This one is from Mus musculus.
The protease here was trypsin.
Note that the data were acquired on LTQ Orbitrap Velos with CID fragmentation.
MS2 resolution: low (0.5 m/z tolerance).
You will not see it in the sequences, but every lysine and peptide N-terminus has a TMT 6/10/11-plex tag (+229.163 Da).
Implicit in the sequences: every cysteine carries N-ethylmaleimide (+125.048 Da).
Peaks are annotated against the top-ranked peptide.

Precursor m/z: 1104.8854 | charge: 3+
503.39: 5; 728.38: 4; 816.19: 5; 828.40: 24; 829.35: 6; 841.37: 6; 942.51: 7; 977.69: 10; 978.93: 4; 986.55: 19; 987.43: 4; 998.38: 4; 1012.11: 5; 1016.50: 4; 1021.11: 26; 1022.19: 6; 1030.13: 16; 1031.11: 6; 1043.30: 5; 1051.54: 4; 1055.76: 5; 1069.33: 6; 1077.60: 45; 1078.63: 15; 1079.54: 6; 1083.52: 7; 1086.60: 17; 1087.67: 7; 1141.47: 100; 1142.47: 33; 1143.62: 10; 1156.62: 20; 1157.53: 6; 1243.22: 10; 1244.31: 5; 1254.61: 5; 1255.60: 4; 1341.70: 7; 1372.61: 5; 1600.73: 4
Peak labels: 828.40 y7, 1141.47 y10, 1254.61 y11, 1341.70 y12, 503.39 b3, 728.38 b5, 841.37 b6, 942.51 b7, 1156.62 b9, 1372.61 b11, 1600.73 b13, 986.55 b16^2, 1030.13 b17^2, 1086.60 b18^2, 1243.22 b21^2, 977.69 b16-18^2, 1021.11 b17-18^2, 1077.60 b18-18^2, 829.35 y7+i, 1142.47 y10+i, 1157.53 b9+i, 1255.60 y11+i
Candidate sequences: {"ATTPQLTDVSEDLDQQSLPSEPEEALNR": "90%"}
Molecular formula: C136[13C]4H227N36[15N]O55; Explained intensity: 78%; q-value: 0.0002; From protein: Reticulophagy regulator 2 (Retreg2, Q6NS82); Position in protein: 323-350; Protein's organism: Mus musculus; Precursor neutral mass: 3311.634 Da